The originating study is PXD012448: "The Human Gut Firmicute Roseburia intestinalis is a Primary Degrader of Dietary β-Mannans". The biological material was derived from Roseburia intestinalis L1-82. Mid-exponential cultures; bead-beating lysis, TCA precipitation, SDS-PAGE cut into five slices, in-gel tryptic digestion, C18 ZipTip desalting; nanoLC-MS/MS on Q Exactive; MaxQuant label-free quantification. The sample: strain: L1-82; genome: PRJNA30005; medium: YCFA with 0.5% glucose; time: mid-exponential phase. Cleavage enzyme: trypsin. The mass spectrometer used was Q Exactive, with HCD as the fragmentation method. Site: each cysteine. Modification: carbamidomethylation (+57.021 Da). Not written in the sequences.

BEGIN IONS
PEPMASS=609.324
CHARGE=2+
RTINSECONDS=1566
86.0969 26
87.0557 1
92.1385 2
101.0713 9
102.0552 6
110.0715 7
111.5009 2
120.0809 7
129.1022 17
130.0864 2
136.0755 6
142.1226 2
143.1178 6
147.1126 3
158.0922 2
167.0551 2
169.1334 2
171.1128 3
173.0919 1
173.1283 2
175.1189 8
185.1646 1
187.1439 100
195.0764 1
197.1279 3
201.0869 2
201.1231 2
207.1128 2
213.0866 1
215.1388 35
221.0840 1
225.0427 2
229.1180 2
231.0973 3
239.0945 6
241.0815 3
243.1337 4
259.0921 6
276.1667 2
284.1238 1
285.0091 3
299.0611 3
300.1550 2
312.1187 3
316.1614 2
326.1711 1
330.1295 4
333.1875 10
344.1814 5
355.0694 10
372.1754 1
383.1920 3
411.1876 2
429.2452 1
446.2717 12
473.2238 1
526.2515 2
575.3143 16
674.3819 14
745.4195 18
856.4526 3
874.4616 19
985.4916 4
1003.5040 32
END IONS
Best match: TLEEAVEIGTR, high
Modifications: none; Theoretical neutral mass: 1216.6299 Da; Backbone bonds with an ion: 9 of 10; Protein match: Kinase, PfkB family (psuK, C7G9R5); Order not shown by the fragments: T1-L2
Labelled peaks:
a2: 187.1439
b2: 215.1388
y9: 1003.5040
imm(L/I): 86.0969
y8: 874.4616
y7: 745.4195
y5: 575.3143
y6: 674.3819
y4: 446.2717
y3: 333.1875
y1: 175.1189
int(AV-CO): 143.1178
imm(E): 102.0552
int(EE): 259.0921
b3: 344.1814
int(LE): 243.1337
int(EEA): 330.1295
y9-H2O: 985.4916
int(EEA-H2O): 312.1187
int(EE-H2O): 241.0815
y8-H2O: 856.4526
int(AV): 171.1128
int(EE-CO): 231.0973
b2-H2O: 197.1279
int(VE-CO): 201.1231
int(VE): 229.1180
int(EAV): 300.1550
y3-NH3: 316.1614
int(EA): 201.0869
y2: 276.1667
y1-NH3: 158.0922
b5-H2O: 526.2515
b3-H2O: 326.1711
y4-NH3: 429.2452
b4: 473.2238
int(EA-CO): 173.0919
int(LEE): 372.1754